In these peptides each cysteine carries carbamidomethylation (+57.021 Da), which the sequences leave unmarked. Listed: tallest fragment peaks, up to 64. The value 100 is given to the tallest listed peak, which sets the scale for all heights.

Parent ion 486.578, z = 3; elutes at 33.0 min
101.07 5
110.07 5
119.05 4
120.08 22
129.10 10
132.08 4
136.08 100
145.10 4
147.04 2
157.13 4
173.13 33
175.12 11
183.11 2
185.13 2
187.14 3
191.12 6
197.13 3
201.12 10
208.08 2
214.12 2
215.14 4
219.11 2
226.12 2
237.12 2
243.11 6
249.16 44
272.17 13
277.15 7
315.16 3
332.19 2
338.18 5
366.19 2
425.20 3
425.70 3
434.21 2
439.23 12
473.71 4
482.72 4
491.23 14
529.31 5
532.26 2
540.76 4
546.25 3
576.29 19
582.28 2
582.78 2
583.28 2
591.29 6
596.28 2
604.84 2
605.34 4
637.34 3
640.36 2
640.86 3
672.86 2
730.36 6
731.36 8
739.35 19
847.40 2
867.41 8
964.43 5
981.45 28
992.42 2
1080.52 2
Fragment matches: 175.12 = y(1) +R; 338.18 = y(2) +Y; 439.23 = y(3) +T; 576.29 = y(4) +H; 739.35 = y(5) +Y; 867.41 = y(6) +Q; 434.21 = y(6)(2+); 981.45 = y(7) +N; 491.23 = y(7)(2+); 1080.52 = y(8) +V; 540.76 = y(8)(2+); 591.29 = y(9)(2+) +T; 277.15 = b(2) +YL; 425.20 = y(6)-18(2+); 425.70 = y(6)-17(2+); 964.43 = y(7)-17; 482.72 = y(7)-17(2+); 532.26 = y(8)-17(2+); 582.28 = y(9)-18(2+); 582.78 = y(9)-17(2+); 249.16 = a(2); 173.13 = int TV-28; 183.11 = int TV-18; 187.14 = int LT-28; 197.13 = int LT-18; 201.12 = int TV; 214.12 = int VN; 215.14 = int LT; 243.11 = int NQ; 315.16 = int TVN; 101.07 = imm(Q); 110.07 = imm(H); 136.08 = imm(Y); 583.28 = y(9)-17(2+) M+1
Likeliest peptide: YLTVNQYHTYR
Estimated probability: 0.99
Modified residues: none
Taxon: Amycolatopsis mediterranei

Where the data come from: Sample origin: Amycolatopsis mediterranei S699. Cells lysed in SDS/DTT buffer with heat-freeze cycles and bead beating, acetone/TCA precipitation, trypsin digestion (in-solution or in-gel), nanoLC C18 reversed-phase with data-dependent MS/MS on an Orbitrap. Sample details: material: cells. Proteolytic enzyme: trypsin. Instrument: Q Exactive.